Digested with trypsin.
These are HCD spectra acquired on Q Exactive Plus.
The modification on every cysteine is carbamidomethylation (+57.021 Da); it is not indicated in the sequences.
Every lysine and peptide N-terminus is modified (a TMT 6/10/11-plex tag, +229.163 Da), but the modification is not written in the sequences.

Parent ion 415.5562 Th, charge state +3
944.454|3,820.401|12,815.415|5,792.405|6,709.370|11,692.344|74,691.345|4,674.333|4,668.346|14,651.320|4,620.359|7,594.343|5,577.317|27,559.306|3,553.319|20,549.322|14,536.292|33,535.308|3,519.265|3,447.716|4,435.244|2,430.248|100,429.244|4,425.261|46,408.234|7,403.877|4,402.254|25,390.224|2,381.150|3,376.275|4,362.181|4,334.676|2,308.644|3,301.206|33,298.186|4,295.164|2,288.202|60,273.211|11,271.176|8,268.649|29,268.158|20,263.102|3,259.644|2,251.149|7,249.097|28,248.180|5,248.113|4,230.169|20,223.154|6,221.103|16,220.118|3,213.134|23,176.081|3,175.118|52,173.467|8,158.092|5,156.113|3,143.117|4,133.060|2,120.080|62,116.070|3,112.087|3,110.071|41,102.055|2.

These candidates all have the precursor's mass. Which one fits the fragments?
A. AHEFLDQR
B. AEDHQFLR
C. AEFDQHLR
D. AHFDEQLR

Answer: C

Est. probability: 0.99
What each peak is: [(102.055, "imm. E"), (110.071, "imm. H"), (112.087, "imm. R-NH3"), (120.080, "imm. F"), (158.092, "y1-NH3"), (175.118, "y1"), (213.134, "y3++"), (223.154, "int(HL-CO)"), (230.169, "intact tag"), (251.149, "int(HL)"), (263.102, "int(FD)"), (268.649, "y4-NH3++"), (271.176, "y2-NH3"), (273.211, "a1"), (288.202, "y2"), (301.206, "b1"), (334.676, "y5++"), (381.150, "int(DQH)"), (402.254, "a2"), (408.234, "y3-NH3"), (425.261, "y3"), (430.248, "b2"), (535.308, "y4-H2O"), (536.292, "y4-NH3"), (549.322, "a3"), (553.319, "y4"), (559.306, "b3-H2O"), (577.317, "b3"), (651.320, "y5-NH3"), (668.346, "y5"), (674.333, "b4-H2O"), (692.344, "b4"), (792.405, "a5"), (815.415, "y6"), (820.401, "b5"), (944.454, "y7")]